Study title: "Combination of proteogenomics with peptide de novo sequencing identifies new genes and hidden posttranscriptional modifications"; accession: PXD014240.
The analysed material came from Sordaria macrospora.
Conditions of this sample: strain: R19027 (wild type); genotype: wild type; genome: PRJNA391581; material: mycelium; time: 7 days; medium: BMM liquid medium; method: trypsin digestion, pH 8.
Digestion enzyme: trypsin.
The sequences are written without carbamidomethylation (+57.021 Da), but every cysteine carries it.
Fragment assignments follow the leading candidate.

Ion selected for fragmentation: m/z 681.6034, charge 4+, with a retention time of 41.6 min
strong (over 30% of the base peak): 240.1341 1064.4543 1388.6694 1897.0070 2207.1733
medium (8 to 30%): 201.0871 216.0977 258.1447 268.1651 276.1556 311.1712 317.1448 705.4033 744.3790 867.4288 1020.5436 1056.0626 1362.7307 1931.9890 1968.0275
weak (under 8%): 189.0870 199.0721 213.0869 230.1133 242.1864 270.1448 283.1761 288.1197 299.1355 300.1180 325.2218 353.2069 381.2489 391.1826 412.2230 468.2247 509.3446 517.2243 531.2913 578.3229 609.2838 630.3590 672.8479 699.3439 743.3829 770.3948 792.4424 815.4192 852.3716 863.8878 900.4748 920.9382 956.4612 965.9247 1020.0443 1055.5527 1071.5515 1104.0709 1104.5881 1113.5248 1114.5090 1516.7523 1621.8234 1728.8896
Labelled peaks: 201.09 b2, 213.09 int. PD, 216.10 int. SQ, 230.11 int. QT, 240.13 int. PAA, 242.19 int. IK, 258.14 y2-H2O, 268.17 int. PAV, 270.14 int. TPA, 276.16 y2, 288.12 b3, 299.14 int. SQT-H2O, 311.17 int. PAAA, 317.14 int. SQT, 325.22 int. KPV, 381.25 int. PAVI, 391.18 y3, 509.34 int. PAVIK, 517.22 b5, 609.28 y5, 815.42 y14^2, 852.37 y7, 900.47 y16^2, 1020.04 y19^2, 1055.55 y20^2, 1064.45 y9, 1104.07 y21^2, 1388.67 y12, 1516.75 y13, 1728.89 y15, 1897.01 y17, 1968.03 y18, 2207.17 y21
Rank 1: AESQTPAAAPAVIKPVKPDQDAFN[Deamidated]EK [near certain]
Modifications: deamidation on N24
Chemical formula: C120H191N31O41
Calculated mass: 2722.3814 Da
Precursor mass error: +1.1 ppm
Share of listed intensity explained: 67%
Cleavages seen: 17 of 25
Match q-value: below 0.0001
Protein: Nuclear segregation protein (SMACR_01685, A0A8S9A1Y0)
Position in protein: 2-27
Order not fixed by the main ion series: A1-E2, Q4-T5, P15-K17, P18-D19, Q20-D21, A22-F23, E25-K26